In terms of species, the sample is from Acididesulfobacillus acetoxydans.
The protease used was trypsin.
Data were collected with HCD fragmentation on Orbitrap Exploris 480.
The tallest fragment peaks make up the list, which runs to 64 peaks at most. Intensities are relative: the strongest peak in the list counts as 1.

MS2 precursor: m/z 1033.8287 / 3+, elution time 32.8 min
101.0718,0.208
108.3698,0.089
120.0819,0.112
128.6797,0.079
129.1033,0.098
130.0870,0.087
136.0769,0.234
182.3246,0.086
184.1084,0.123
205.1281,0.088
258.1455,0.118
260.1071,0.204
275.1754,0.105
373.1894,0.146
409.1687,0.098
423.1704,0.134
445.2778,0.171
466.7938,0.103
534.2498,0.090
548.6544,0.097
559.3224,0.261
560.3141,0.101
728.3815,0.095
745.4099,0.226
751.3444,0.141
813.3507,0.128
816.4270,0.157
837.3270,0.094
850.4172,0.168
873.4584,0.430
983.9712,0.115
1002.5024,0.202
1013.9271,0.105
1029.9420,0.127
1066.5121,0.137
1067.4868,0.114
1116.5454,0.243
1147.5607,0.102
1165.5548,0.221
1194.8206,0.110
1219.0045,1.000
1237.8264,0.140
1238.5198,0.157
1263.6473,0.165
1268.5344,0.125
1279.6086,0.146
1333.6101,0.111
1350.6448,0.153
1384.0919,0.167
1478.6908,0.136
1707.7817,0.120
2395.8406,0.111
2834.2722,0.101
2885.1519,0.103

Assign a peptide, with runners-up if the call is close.
ATFKDGMVTDVGGINDQSFNEGAWNGLQK
Conf.: 99%

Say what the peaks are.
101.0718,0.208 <Q immonium>
108.3698,0.089 <?>
120.0819,0.112 <F immonium>
128.6797,0.079 <?>
129.1033,0.098 <y1-H2O>
130.0870,0.087 <y1-NH3>
136.0769,0.234 <?>
182.3246,0.086 <?>
184.1084,0.123 <?>
205.1281,0.088 <?>
258.1455,0.118 <y2-NH3>
260.1071,0.204 <?>
275.1754,0.105 <y2>
373.1894,0.146 <?>
409.1687,0.098 <?>
423.1704,0.134 <?>
445.2778,0.171 <y4>
466.7938,0.103 <?>
534.2498,0.090 <?>
548.6544,0.097 <?>
559.3224,0.261 <y5>
560.3141,0.101 <?>
728.3815,0.095 <y6-NH3>
745.4099,0.226 <y6>
751.3444,0.141 <b7>
813.3507,0.128 <?>
816.4270,0.157 <y7>
837.3270,0.094 <?>
850.4172,0.168 <b8>
873.4584,0.430 <y8>
983.9712,0.115 <?>
1002.5024,0.202 <y9>
1013.9271,0.105 <?>
1029.9420,0.127 <?>
1066.5121,0.137 <?>
1067.4868,0.114 <?>
1116.5454,0.243 <y10>
1147.5607,0.102 <b11-H2O>
1165.5548,0.221 <b11>
1194.8206,0.110 <?>
1219.0045,1.000 <?>
1237.8264,0.140 <?>
1238.5198,0.157 <?>
1263.6473,0.165 <?>
1268.5344,0.125 <?>
1279.6086,0.146 <b13>
1333.6101,0.111 <y12-NH3>
1350.6448,0.153 <y12>
1384.0919,0.167 <?>
1478.6908,0.136 <y13>
1707.7817,0.120 <y15>
2395.8406,0.111 <?>
2834.2722,0.101 <?>
2885.1519,0.103 <?>

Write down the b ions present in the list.
b7, b8, b11 and b13.

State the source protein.
Basic membrane protein (DEACI_0588, A0A8S0XX55), residues 38 to 66.